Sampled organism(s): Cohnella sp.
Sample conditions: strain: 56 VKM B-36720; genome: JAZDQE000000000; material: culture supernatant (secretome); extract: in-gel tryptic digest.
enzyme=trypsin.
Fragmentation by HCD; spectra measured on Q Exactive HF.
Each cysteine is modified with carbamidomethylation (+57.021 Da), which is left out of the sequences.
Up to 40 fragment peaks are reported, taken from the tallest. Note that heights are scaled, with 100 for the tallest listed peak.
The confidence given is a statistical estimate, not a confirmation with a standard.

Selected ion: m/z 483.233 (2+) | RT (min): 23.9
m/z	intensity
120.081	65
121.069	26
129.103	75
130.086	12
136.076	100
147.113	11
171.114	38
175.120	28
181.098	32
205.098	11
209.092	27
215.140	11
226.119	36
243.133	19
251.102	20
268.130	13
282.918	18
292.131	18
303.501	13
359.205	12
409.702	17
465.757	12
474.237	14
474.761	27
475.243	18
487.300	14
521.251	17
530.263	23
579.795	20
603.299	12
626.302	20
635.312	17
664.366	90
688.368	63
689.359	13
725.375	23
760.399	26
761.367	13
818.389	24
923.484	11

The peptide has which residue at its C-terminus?
Arginine (R)

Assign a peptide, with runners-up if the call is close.
* FGGTQYHR: very high, 98%

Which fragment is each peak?
imm. F at 120.081, imm. Y at 136.076, y1 at 175.120, b2 at 205.098, y7++ at 409.702, p-H2O++ at 474.237, y3 at 475.243, y4 at 603.299, y6 at 761.367, y7 at 818.389

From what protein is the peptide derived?
succinate dehydrogenase (DFP98_115117, A0A3D9JN13, Cohnella phaseoli), residues 116 to 123 (other genes whose proteins hold it: 1).